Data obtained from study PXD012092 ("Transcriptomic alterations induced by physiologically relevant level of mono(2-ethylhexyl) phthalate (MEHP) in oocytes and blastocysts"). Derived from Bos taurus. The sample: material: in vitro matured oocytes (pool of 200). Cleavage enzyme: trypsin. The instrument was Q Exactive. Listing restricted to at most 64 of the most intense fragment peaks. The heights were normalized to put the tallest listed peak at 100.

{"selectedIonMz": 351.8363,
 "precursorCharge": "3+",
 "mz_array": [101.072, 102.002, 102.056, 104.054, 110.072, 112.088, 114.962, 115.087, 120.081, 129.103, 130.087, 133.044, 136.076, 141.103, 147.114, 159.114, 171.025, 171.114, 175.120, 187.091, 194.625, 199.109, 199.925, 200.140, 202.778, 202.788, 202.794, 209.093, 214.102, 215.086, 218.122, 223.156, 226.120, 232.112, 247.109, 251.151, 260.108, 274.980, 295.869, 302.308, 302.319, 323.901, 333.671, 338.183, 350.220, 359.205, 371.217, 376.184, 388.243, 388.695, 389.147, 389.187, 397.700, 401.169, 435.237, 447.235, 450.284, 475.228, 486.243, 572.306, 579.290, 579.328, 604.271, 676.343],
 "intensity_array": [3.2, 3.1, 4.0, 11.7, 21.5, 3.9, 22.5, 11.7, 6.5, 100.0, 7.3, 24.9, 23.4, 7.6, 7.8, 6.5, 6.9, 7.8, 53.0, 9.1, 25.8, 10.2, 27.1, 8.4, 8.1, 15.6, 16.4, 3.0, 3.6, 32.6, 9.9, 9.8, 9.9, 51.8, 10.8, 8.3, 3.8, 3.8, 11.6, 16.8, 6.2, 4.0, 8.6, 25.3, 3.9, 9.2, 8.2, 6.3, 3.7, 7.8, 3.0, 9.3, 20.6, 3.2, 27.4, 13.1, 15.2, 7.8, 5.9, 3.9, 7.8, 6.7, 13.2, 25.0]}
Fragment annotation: 101.072 (imm. Q), 112.088 (imm. R-NH3), 133.044 (a1), 136.076 (imm. Y), 175.120 (y1), 194.625 (y3^2), 232.112 (a2), 260.108 (b2), 333.671 (y5^2), 371.217 (y3-NH3), 388.243 (y3), 388.695 (y6-H2O^2), 389.187 (y6-NH3^2), 397.700 (y6^2), 447.235 (y7^2), 486.243 (y4-NH3)
Best candidate: C[+57.0215]VQYDGRR
Confidence in the match: very strong
Modified residues: carbamidomethylation on C1 | Monoisotopic mass: 1052.4822 Da | Mass error: +4.7 ppm | Cleavages seen: 5 of 7 | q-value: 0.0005 | Protein match: F-box/WD repeat-containing protein 7 (FBXW7, F1MNN4) | Residues: 505-512 | Neutral mass: 1052.487 Da | Residues whose order the peaks leave open: Y4-D5, G6-R7